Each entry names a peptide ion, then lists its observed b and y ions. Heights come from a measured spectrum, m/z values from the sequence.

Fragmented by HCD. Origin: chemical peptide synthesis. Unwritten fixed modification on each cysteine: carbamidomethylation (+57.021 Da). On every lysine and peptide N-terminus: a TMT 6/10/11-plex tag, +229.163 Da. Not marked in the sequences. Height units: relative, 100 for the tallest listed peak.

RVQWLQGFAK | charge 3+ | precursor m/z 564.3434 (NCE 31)
193.639 4 b1++
224.160 1 y2++
243.174 1 b2++
297.694 4 y3++
307.203 9 b3++
376.276 35 y1+
390.234 5 y5++
400.242 21 b4++
446.776 2 y6++
447.313 56 y2+
456.784 53 b5++
485.340 3 b2+
520.814 92 b6++
549.325 39 b7++
594.381 27 y3+
613.398 6 b3+
622.859 27 b8++
651.403 100 y4+
658.377 12 b9++
779.461 44 y5+
799.478 10 b4+
892.545 9 y6+
912.562 18 b5+
1040.620 7 b6+
1078.625 3 y7+
1097.642 7 b7+
1244.710 2 b8+
1315.747 2 b9+

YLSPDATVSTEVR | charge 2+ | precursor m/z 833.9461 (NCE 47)
175.119 84 y1+
274.187 64 y2+
393.234 100 b1+
403.230 6 y3+
504.278 4 y4+
506.318 40 b2+
591.310 6 y5+
593.350 45 b3+
690.378 3 y6+
791.426 3 y7+
805.429 46 b5+
862.463 26 y8+
876.466 15 b6+
977.514 8 b7+
1074.543 5 y10+
1161.575 2 y11+
1274.659 2 y12+

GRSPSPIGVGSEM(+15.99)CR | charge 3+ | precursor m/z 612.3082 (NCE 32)
175.119 52 y1+
222.150 15 b2++
265.666 19 b3++
335.150 10 y2+
357.708 41 b5++
406.235 9 b6++
427.678 2 y7++
443.293 2 b2+
462.777 40 b7++
482.185 14 y3+
491.288 38 b8++
540.822 45 b9++
569.333 28 b10++
611.228 5 y4+
677.370 100 b12++
698.260 12 y5+
714.410 7 b5+
750.888 29 b13++
755.281 39 y6+
854.349 8 y7+
911.371 45 y8+
924.546 4 b7+
981.568 5 b8+
1024.455 6 y9+
1121.508 14 y10+
1305.593 6 y12+

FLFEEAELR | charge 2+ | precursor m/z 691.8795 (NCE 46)
175.119 100 y1+
288.203 83 y2+
377.239 73 b1+
417.246 4 y3+
488.283 21 y4+
490.323 53 b2+
617.325 10 y5+
637.391 31 b3+
746.368 3 y6+
766.434 34 b4+
893.436 5 y7+
895.476 23 b5+
966.513 5 b6+
1006.520 4 y8+
1095.556 1 b7+

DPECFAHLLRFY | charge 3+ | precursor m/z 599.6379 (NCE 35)
182.081 8 y1+
329.150 4 y2+
345.197 58 b1+
424.742 69 y6++
442.250 14 b2+
460.261 13 y7++
485.251 18 y3+
543.747 31 b7++
571.292 74 b3+
598.335 55 y4+
600.289 62 b8++
656.831 5 b9++
711.419 100 y5+
726.858 30 y11++
731.323 83 b4+
848.478 88 y6+
878.392 43 b5+
919.515 40 y7+
949.429 72 b6+
1066.583 13 y8+

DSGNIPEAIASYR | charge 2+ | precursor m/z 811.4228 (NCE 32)
175.119 34 y1+
338.182 5 y2+
345.197 45 b1+
425.214 6 y3+
432.229 14 b2+
489.251 10 b3+
496.251 13 y4+
603.294 74 b4+
609.336 5 y5+
680.373 34 y6+
716.378 100 b5+
809.415 3 y7+
906.468 95 y8+
942.473 24 b7+
1013.510 31 b8+
1019.552 14 y9+
1126.594 14 b9+
1133.595 9 y10+
1190.616 16 y11+
1197.631 10 b10+
1277.648 52 y12+
1284.663 7 b11+
1447.727 9 b12+